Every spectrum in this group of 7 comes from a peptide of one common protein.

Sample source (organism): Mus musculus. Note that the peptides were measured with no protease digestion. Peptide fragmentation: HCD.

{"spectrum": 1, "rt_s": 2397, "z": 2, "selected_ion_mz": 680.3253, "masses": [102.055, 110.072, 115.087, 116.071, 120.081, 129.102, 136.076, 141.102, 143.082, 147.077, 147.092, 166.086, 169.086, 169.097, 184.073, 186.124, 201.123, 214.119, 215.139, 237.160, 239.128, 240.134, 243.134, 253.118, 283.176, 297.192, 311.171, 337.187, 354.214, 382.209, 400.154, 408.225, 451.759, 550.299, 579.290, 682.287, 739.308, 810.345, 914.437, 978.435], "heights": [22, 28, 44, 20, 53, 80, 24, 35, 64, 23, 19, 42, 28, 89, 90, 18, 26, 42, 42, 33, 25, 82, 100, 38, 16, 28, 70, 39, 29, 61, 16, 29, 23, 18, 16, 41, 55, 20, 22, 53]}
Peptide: AAAPAPAAGPGQM(ox)SF - confident
Annotation: 115.087: a_2, 120.081: imm(F), 143.082: b_2, 166.086: y_1, 186.124: a_3, 214.119: b_3, 240.134: int(AAP), 253.118: y_2, 283.176: a_4, 311.171: b_4, 337.187: int(APAP), 354.214: a_5, 382.209: b_5, 400.154: y_3, 408.225: int(PAPAA), 550.299: b_7, 682.287: y_6, 739.308: y_7, 810.345: y_8, 914.437: y_10-CH4SO, 978.435: y_10

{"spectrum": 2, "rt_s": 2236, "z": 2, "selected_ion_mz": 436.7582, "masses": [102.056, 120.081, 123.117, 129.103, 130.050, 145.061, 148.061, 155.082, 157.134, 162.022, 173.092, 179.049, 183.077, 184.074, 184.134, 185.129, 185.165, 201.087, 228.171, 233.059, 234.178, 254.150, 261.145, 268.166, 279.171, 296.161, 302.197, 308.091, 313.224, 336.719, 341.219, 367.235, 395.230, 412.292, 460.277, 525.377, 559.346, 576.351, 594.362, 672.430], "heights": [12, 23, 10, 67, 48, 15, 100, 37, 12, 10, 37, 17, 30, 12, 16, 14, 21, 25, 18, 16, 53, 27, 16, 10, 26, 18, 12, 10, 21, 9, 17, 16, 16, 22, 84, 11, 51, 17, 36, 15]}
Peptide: EALVKALE - confident
Annotation: 102.056: a_1, 130.050: y_1-H2O, 148.061: y_1, 157.134: int(AL-CO), 173.092: a_2, 183.077: b_2-H2O, 185.129: int(AL), 201.087: b_2, 228.171: int(VK), 261.145: y_2, 296.161: b_3-H2O, 313.224: int(KAL), 336.719: y_6(2+), 395.230: b_4-H2O, 412.292: int(ALVK), 460.277: y_4, 559.346: y_5, 594.362: b_6-H2O, 672.430: y_6

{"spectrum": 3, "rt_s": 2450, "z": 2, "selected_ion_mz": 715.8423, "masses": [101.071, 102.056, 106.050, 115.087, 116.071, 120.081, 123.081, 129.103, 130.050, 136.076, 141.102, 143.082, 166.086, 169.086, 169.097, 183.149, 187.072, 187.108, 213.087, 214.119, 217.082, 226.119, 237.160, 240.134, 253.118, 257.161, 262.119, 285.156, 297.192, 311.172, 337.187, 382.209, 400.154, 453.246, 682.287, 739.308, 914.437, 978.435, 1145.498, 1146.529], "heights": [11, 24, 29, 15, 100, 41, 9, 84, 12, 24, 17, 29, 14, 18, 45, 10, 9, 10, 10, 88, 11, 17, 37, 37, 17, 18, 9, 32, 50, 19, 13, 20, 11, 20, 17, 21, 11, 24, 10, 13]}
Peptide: AAAAPAPAAGPGQM(ox)SF - confident
Annotation: 101.071: imm(Q), 115.087: a_2, 120.081: imm(F), 143.082: b_2, 166.086: y_1, 214.119: b_3, 226.119: int(AGP), 240.134: int(AAP), 253.118: y_2, 257.161: a_4, 285.156: b_4, 311.172: int(AAAP), 337.187: int(APAP), 382.209: b_5, 400.154: y_3, 453.246: b_6, 682.287: y_6, 739.308: y_7, 914.437: y_10-CH4SO, 978.435: y_10, 1146.529: y_12

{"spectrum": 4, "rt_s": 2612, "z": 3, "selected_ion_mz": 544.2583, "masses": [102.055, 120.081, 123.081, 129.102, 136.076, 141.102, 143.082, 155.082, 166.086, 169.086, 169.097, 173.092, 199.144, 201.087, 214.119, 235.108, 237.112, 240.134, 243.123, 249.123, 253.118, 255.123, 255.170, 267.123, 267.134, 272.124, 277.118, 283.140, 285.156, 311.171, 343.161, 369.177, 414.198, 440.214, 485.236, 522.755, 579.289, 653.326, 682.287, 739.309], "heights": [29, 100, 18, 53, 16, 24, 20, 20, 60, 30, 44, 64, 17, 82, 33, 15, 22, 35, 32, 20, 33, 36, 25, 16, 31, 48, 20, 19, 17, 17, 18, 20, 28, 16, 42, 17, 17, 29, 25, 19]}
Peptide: AEAAAAPAPAAGPGQM(ox)SF - confident
Annotation: 102.055: imm(E), 120.081: imm(F), 141.102: int(AP-CO), 143.082: int(AA), 155.082: int(GP), 166.086: y_1, 169.097: int(AP), 173.092: a_2, 201.087: b_2, 214.119: int(AAA), 235.108: y_2-H2O, 240.134: int(AAP), 253.118: y_2, 272.124: b_3, 283.140: int(PGQ), 285.156: int(AAAA), 311.171: int(AAAP), 343.161: b_4, 414.198: b_5, 485.236: b_6, 653.326: b_8, 682.287: y_6, 739.309: y_7

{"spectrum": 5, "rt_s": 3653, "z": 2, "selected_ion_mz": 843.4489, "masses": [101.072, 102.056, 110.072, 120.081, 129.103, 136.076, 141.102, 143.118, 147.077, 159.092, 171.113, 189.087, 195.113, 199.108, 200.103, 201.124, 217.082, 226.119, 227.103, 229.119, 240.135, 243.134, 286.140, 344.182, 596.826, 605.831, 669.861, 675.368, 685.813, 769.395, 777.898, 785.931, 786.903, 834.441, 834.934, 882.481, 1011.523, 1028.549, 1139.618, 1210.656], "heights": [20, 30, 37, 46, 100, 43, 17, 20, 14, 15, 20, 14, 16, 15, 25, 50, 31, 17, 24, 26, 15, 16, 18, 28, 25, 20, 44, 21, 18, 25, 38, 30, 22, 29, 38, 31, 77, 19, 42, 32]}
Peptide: DLGAARANLEKAQSEL - confident
Annotation: 101.072: imm(Q), 102.056: imm(E), 143.118: int(LG-CO), 171.113: int(LG), 189.087: int(SE-CO), 200.103: int(AQ), 201.124: a_2, 217.082: int(SE), 229.119: b_2, 243.134: y_2-H2O, 286.140: b_3, 596.826: b_12-H2O(2+), 605.831: b_12(2+), 669.861: b_13(2+), 675.368: y_6, 769.395: b_8, 777.898: b_15(2+), 785.931: y_15(2+), 834.441: p-H2O(2+), 834.934: p-NH3(2+), 882.481: b_9, 1011.523: b_10, 1139.618: b_11, 1210.656: b_12

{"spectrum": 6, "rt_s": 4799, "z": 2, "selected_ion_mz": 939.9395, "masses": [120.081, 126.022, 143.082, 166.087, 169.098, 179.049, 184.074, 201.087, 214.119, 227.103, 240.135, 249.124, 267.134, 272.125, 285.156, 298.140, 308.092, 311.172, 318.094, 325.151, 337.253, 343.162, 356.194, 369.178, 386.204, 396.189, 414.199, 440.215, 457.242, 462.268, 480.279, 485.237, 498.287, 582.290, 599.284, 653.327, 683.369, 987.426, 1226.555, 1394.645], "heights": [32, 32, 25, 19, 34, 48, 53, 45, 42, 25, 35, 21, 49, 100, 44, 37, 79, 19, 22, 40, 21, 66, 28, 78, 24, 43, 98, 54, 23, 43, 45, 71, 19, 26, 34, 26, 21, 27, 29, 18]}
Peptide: AEAAAAPAPAAGPGQM(ox)SFTF - confident
Annotation: 120.081: imm(F), 143.082: int(AA), 166.087: y_1, 169.098: int(AP), 201.087: b_2, 214.119: int(AAA), 240.135: int(AAP), 249.124: y_2-H2O, 267.134: y_2, 272.125: b_3, 285.156: int(AAAA), 311.172: int(AAAP), 325.151: b_4-H2O, 343.162: b_4, 386.204: a_5, 396.189: b_5-H2O, 414.199: b_5, 457.242: a_6, 485.237: b_6, 582.290: b_7, 653.327: b_8, 987.426: y_9, 1226.555: y_12, 1394.645: y_14

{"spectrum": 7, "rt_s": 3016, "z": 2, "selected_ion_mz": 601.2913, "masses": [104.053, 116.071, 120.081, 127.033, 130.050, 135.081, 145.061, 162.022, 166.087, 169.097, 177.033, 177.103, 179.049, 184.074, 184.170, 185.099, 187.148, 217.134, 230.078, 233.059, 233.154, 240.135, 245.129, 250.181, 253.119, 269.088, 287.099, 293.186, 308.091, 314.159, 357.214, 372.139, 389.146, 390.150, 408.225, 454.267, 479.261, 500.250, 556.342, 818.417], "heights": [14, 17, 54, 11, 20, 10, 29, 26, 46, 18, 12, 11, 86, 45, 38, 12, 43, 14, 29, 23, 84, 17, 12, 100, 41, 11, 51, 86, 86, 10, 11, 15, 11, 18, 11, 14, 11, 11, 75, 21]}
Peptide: APAPAAGPGQMSF - fairly confident
Annotation: 104.053: imm(M), 120.081: imm(F), 166.087: y_1, 169.097: b_2, 240.135: b_3, 253.119: y_2, 408.225: b_5, 479.261: b_6, 818.417: b_10

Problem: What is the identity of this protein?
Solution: ATP synthase F(1) complex subunit delta, mitochondrial (Atp5f1d, Q9D3D9).

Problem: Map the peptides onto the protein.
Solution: AEAAAAPAPAAGPGQMSF (23-40), AEAAAAPAPAAGPGQMSFTF (23-42), AAAAPAPAAGPGQMSF (25-40), AAAPAPAAGPGQMSF (26-40), APAPAAGPGQMSF (28-40), DLGAARANLEKAQSEL (126-141), EALVKALE (161-168).

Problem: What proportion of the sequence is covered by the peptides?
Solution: Residues covered: 44; residues in the protein: 168; coverage: 26%.